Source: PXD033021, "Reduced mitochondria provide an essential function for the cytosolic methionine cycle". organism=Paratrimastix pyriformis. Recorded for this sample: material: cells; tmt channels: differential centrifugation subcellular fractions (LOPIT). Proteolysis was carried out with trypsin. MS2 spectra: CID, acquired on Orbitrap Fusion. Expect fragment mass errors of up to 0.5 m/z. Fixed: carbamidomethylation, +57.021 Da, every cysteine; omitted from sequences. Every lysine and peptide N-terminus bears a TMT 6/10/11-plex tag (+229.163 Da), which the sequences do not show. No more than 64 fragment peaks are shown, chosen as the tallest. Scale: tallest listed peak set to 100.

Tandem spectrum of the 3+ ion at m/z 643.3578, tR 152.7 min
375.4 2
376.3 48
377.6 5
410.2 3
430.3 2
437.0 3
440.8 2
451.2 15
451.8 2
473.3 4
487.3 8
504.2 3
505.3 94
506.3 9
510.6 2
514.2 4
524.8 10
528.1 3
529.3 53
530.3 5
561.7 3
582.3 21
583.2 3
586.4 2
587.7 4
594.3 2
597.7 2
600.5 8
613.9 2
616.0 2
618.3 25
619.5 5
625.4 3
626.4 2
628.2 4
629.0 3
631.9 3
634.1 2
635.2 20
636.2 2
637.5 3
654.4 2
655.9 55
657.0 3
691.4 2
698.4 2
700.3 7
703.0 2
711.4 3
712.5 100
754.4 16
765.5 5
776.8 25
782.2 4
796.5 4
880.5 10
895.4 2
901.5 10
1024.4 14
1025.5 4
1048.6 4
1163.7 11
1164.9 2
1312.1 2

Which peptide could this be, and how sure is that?
EAVPQFFDFLEK, 99%

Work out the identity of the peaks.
{"376.3": "y1", "430.3": "b2", "440.8": "y5(2+)", "451.2": "b6(2+)", "487.3": "y2-H2O", "505.3": "y2", "506.3": "y2+i", "514.2": "y6(2+)", "524.8": "b7(2+)", "529.3": "b3", "530.3": "b3+i", "582.3": "b8(2+)", "587.7": "y7(2+)", "600.5": "y3-H2O", "618.3": "y3", "619.5": "y3+i", "655.9": "b9(2+)", "700.3": "y9(2+)", "712.5": "b10(2+)", "754.4": "b5", "765.5": "y4", "880.5": "y5", "901.5": "b6", "1048.6": "b7", "1163.7": "b8", "1164.9": "b8+i"}

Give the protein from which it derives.
Uncharacterized protein (PAPYR_1802, A0ABQ8US66), residues 1253 to 1264.